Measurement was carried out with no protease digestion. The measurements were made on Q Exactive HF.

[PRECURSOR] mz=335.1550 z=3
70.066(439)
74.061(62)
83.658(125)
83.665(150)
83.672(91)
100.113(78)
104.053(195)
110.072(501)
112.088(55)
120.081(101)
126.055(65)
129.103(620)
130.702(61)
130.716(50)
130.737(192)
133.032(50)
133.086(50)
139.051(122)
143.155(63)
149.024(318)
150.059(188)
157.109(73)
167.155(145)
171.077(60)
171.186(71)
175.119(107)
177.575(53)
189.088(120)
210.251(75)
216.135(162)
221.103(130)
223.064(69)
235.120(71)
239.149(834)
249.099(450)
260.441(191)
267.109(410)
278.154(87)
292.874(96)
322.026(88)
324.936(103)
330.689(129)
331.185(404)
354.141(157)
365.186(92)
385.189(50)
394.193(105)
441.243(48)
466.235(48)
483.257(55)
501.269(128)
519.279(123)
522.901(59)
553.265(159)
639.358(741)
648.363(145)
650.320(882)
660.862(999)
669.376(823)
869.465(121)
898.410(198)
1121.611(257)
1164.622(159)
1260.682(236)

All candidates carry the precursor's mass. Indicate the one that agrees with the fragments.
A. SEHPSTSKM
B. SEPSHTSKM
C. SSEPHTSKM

Answer: A
Matched b and y ions by option: 9 for A, 5 for B and 4 for C.

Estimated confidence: 0.99
Labelled peaks:
650.320 → y6+
110.072 → H immonium
70.066 → P immonium
898.410 → y8-H2O+
104.053 → M immonium
150.059 → y1+
553.265 → y5+
354.141 → b3+
501.269 → internal-PSTSK
189.088 → a2+
394.193 → y7++
365.186 → y3+
278.154 → y2+
74.061 → T immonium
177.575 → b3++
385.189 → y7-H2O++
466.235 → y4+